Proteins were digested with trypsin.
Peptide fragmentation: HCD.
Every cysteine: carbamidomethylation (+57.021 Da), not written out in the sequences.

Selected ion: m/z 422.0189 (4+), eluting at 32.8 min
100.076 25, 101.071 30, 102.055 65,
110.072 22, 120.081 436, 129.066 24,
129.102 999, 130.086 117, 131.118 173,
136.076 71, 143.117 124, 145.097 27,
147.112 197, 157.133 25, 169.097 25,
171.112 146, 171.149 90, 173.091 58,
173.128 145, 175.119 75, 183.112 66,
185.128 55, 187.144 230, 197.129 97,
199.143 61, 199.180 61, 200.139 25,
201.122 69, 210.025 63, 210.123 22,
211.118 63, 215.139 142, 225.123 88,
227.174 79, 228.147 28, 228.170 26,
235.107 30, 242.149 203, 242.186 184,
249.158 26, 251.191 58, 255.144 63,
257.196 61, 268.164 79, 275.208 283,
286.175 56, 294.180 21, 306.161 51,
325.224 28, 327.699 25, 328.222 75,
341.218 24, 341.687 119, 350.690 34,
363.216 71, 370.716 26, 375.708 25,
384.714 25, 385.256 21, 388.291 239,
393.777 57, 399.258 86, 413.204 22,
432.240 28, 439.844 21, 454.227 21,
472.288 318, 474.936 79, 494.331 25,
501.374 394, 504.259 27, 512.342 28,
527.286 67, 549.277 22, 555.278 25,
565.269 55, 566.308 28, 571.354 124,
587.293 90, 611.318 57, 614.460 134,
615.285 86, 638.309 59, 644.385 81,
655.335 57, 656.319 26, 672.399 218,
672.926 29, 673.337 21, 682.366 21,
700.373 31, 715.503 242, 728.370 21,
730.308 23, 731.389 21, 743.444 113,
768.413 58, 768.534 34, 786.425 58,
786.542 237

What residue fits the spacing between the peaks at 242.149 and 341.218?
The match is valine (V): gap 99.069, residue mass 99.068.

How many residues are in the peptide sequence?
The peptide has 15 residues.

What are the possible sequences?
IQVKDTTIATILLKK
Confidence: 99%
Alternative assignments: none

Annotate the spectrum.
{"immonium Q": 101.071, "y_1-18": 129.102, "y_1-17": 130.086, "y_1": 147.112, "b_2-17": 225.123, "b_2": 242.149, "y_4^2": 251.191, "y_2-18": 257.196, "int. TIA-18": 268.164, "y_2": 275.208, "int. TIA": 286.175, "int. TIL": 328.222, "b_3": 341.218, "b_7-18^2": 384.714, "y_3": 388.291, "y_7^2": 393.777, "int. IATI": 399.258, "y_4": 501.374, "y_5": 614.460, "y_12^2": 672.926, "y_6": 715.503, "y_7-18": 768.534, "y_7": 786.542}

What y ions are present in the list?
y1, y2, y3, y4, y5, y6, y7 and y12.

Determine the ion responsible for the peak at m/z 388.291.
At m/z 388.291: y_3, corresponding to the last 3 residues (LKK), charge 1+.

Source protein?
A-kinase anchor protein 3 (AKAP3, O75969), residues 306 to 320.